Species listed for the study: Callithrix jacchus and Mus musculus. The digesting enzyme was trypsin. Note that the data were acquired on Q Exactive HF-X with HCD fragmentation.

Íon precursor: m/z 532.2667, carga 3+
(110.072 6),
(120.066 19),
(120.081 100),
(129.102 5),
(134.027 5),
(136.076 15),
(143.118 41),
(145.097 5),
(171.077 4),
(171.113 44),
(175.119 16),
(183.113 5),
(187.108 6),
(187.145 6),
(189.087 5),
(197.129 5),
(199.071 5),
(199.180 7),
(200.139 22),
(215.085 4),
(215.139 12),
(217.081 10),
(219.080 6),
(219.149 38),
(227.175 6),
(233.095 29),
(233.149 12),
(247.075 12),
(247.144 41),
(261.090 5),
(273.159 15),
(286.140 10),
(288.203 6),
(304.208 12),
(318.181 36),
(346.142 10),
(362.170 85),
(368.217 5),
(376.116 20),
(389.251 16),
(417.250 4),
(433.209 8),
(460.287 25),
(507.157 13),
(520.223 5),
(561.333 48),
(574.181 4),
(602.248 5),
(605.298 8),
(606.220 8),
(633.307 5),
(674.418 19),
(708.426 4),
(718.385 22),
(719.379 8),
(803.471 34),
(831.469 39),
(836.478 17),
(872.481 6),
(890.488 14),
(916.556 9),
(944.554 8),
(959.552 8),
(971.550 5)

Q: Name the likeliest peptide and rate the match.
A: C(+58.01)VDMVVSELTATIR (prob. 99%)

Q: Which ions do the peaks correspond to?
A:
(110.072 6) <none>,
(120.066 19) <none>,
(120.081 100) <none>,
(129.102 5) <none>,
(134.027 5) <a1>,
(136.076 15) <none>,
(143.118 41) <none>,
(145.097 5) <none>,
(171.077 4) <none>,
(171.113 44) <none>,
(175.119 16) <y1>,
(183.113 5) <none>,
(187.108 6) <none>,
(187.145 6) <none>,
(189.087 5) <none>,
(197.129 5) <none>,
(199.071 5) <none>,
(199.180 7) <none>,
(200.139 22) <none>,
(215.085 4) <none>,
(215.139 12) <none>,
(217.081 10) <none>,
(219.080 6) <none>,
(219.149 38) <none>,
(227.175 6) <none>,
(233.095 29) <a2>,
(233.149 12) <none>,
(247.075 12) <none>,
(247.144 41) <none>,
(261.090 5) <b2>,
(273.159 15) <none>,
(286.140 10) <none>,
(288.203 6) <y2>,
(304.208 12) <none>,
(318.181 36) <none>,
(346.142 10) <internal VDM>,
(362.170 85) <none>,
(368.217 5) <none>,
(376.116 20) <b3>,
(389.251 16) <y3>,
(417.250 4) <none>,
(433.209 8) <none>,
(460.287 25) <y4>,
(507.157 13) <b4>,
(520.223 5) <none>,
(561.333 48) <y5>,
(574.181 4) <none>,
(602.248 5) <none>,
(605.298 8) <none>,
(606.220 8) <b5>,
(633.307 5) <none>,
(674.418 19) <y6>,
(708.426 4) <none>,
(718.385 22) <none>,
(719.379 8) <none>,
(803.471 34) <none>,
(831.469 39) <none>,
(836.478 17) <none>,
(872.481 6) <y8-H2O>,
(890.488 14) <y8>,
(916.556 9) <none>,
(944.554 8) <none>,
(959.552 8) <none>,
(971.550 5) <y9-H2O>

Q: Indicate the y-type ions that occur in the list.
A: y1, y2, y3, y4, y5, y6 and y8.

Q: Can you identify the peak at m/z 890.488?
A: m/z 890.488: y8, the last 8 residues (SELTATIR), charge 1+.

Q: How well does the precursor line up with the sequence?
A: That is an error of +2.5 ppm, since the calculated m/z is 532.2654.